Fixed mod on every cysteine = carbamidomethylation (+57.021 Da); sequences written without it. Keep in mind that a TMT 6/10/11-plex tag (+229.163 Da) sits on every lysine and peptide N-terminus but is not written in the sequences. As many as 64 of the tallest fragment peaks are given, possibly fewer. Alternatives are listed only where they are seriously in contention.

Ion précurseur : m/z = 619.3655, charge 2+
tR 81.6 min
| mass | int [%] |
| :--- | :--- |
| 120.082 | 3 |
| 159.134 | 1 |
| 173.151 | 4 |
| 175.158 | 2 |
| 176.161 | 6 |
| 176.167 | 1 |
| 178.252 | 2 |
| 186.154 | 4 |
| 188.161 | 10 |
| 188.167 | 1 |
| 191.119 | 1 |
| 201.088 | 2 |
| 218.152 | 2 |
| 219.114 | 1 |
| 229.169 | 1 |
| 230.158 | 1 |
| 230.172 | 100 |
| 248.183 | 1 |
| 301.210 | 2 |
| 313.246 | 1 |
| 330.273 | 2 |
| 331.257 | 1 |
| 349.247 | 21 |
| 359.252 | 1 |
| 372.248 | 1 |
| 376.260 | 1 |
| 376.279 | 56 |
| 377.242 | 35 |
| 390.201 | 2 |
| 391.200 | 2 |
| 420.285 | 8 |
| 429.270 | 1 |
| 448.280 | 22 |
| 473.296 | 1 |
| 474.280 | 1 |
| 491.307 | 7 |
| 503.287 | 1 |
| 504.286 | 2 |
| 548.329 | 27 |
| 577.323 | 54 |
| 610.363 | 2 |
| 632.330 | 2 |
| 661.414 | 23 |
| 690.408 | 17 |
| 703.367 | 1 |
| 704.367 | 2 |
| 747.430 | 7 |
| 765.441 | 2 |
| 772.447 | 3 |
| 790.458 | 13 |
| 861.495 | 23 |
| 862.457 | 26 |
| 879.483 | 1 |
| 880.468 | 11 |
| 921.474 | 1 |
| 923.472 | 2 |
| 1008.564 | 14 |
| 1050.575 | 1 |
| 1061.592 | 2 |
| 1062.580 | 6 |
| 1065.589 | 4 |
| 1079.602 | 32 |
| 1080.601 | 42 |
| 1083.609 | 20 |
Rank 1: FAELGDK, probability 99%
Chemical formula: C51[13C]8H94N10[15N]2O16 | Calculated mass: 1236.7120 Da | Matched intensity: 70% | Bond coverage: 6 of 6 | From protein: Ribonuclease J (rnj, B8FQY7) | Species: Desulfitobacterium hafniense | Neutral mass: 1236.716 Da | Stretches of unproven order: none
Ion assignments:
120.08: immonium F
201.09: int. AE
230.17: intact tag
349.25: a1+
359.25: y1-NH3+
376.28: y1+
377.24: b1+
420.29: a2+
448.28: b2+
473.30: y2-H2O+
474.28: y2-NH3+
491.31: y2+
548.33: y3+
577.32: b3+
610.36: prec-H2O++
661.41: y4+
690.41: b4+
747.43: b5+
772.45: y5-H2O+
790.46: y5+
861.50: y6+
862.46: b6+

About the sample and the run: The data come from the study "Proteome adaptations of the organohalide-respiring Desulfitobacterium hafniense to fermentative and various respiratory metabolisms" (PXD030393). The sample was obtained from Desulfitobacterium hafniense DCB-2. Sample details: strain: DCB-2; material: cells; extract: OFF-Gel peptide fraction; fraction: 02. Cleavage enzyme: trypsin. Instrument: Orbitrap Fusion Lumos, HCD.